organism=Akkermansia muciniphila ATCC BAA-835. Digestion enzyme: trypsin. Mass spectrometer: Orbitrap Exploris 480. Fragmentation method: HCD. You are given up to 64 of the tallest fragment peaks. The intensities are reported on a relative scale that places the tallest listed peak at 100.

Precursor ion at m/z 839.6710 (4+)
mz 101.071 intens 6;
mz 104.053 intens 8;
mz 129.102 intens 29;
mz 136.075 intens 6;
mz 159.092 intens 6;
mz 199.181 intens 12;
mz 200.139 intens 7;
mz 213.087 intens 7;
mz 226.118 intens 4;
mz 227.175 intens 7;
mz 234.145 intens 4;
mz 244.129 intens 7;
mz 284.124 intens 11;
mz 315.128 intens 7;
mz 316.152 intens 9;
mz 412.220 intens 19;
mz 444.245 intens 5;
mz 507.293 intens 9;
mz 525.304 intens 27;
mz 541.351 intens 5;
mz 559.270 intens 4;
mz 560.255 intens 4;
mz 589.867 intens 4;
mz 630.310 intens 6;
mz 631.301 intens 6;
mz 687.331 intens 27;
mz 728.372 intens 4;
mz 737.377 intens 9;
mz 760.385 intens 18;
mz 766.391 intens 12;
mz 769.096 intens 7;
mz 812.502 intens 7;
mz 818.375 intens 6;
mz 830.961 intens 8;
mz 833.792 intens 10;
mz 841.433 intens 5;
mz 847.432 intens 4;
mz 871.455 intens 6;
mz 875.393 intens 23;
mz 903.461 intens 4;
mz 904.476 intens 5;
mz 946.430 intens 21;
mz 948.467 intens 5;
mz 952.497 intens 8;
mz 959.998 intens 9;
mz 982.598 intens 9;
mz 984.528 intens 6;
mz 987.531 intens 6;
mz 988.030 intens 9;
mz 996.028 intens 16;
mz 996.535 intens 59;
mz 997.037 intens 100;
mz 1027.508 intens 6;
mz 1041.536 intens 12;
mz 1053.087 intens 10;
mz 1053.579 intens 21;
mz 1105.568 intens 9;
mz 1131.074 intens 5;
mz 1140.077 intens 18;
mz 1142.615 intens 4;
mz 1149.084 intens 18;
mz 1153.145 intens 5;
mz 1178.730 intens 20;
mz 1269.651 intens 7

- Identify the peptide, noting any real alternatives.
  LLEEAQKDVWHRWNLYQSIAGMGADKPAE
Assignment confidence: 0.99
Not ruled out: none in contention

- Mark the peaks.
  m/z 316.152: y3 +PAE
m/z 444.245: y4 +K
m/z 559.270: y5 +D
m/z 630.310: y6 +A
m/z 687.331: y7 +G
m/z 818.375: y8 +M
m/z 875.393: y9 +G
m/z 946.430: y10 +A
m/z 227.175: b2 +LL
m/z 903.461: b14^2
m/z 959.998: b15^2 +L
m/z 1041.536: b16^2 +Y
m/z 1105.568: b17^2 +Q
m/z 737.377: b17^3
m/z 1149.084: b18^2 +S
m/z 766.391: b18^3
m/z 1269.651: b21^2 +IAG
m/z 1140.077: b18-H2O^2
m/z 199.181: a2
m/z 412.220: internal-ADKP
m/z 101.071: Q immonium
m/z 104.053: M immonium
m/z 136.075: Y immonium
m/z 159.092: W immonium

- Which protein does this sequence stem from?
  Pyruvate flavodoxin/ferredoxin oxidoreductase domain protein (Amuc_0799, B2UQ98), residues 1164 to 1192.

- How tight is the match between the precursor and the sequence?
  The computed m/z is 839.6687; the error is therefore +2.8 ppm.